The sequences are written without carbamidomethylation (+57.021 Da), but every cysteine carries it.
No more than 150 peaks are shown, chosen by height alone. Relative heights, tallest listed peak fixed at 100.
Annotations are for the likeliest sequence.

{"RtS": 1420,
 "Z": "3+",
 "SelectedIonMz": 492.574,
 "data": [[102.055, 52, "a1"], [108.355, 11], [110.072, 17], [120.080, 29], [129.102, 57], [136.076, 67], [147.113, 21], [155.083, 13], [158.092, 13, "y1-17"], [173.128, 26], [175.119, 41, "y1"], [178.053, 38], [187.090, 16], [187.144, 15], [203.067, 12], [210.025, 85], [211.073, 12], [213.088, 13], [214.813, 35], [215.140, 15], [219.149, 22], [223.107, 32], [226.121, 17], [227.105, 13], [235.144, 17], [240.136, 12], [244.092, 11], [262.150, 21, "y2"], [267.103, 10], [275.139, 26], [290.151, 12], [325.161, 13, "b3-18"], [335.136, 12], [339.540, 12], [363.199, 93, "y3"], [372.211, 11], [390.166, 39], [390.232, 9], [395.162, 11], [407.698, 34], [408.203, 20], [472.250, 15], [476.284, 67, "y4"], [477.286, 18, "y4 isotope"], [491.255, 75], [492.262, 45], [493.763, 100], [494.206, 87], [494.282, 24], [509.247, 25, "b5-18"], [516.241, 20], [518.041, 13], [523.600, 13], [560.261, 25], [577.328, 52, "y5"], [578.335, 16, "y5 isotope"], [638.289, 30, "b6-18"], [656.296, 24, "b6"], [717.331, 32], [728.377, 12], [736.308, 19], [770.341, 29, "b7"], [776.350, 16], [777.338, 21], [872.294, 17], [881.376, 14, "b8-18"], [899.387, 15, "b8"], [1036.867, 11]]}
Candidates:
1. EGRPSENETLTSR	0.99
Mods: none | Formula: C58H98N20O25 | Calculated monoisotopic mass: 1474.7012 Da | Bond coverage: 7 of 12 | Observed mass: 1474.700 Da | Residues the ladder does not order: E1-E6

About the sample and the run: Enzyme: trypsin. The measurements used Q Exactive HF as the mass spectrometer and HCD for fragmentation.